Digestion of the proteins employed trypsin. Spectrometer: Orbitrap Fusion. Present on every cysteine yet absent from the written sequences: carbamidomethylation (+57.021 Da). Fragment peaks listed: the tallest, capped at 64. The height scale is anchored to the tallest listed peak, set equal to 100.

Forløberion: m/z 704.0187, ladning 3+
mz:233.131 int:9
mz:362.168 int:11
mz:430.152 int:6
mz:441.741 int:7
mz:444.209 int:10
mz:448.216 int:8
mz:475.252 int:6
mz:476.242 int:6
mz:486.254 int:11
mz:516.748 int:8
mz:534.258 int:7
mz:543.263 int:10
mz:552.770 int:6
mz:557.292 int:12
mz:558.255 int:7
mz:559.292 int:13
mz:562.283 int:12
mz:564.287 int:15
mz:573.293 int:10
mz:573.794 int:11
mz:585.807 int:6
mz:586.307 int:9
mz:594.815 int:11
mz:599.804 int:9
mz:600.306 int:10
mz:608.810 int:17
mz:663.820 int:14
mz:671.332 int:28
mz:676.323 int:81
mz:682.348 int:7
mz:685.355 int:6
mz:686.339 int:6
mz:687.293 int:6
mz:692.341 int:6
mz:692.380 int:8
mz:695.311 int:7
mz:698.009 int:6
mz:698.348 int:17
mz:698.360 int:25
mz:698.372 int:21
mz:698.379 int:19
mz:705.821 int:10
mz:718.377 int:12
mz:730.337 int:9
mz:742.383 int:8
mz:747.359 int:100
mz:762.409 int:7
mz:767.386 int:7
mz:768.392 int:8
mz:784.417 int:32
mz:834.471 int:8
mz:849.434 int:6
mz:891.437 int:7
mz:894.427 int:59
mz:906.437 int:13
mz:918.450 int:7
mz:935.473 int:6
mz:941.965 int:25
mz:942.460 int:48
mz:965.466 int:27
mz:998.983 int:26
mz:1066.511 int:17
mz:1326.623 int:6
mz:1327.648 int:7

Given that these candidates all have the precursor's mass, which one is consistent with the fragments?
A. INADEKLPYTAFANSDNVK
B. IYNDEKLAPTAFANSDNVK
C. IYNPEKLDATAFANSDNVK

A = INADEKLPYTAFANSDNVK.

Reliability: high, 99%
Ions assigned: 362.168 internal-PYT | 430.152 internal-NADE | 444.209 internal-ADEK | 475.252 y4 | 486.254 internal-DEKL | 562.283 y5 | 564.287 b10-18^2+ | 573.293 b10^2+ | 573.794 b10^2+ isotope | 599.804 b11-18^2+ | 600.306 b11-17^2+ | 608.810 b11^2+ | 663.820 y12^2+ | 671.332 b6 | 676.323 y6 | 682.348 b12^2+ | 698.009 prec-18^3+ | 698.348 prec-17^3+ | 730.337 y7-17 | 747.359 y7 | 767.386 b7-17 | 784.417 b7 | 894.427 y8 | 906.437 y16^2+ | 941.965 y17^2+ | 942.460 y17^2+ isotope | 965.466 y9 | 998.983 y18^2+ | 1066.511 y10 | 1326.623 y12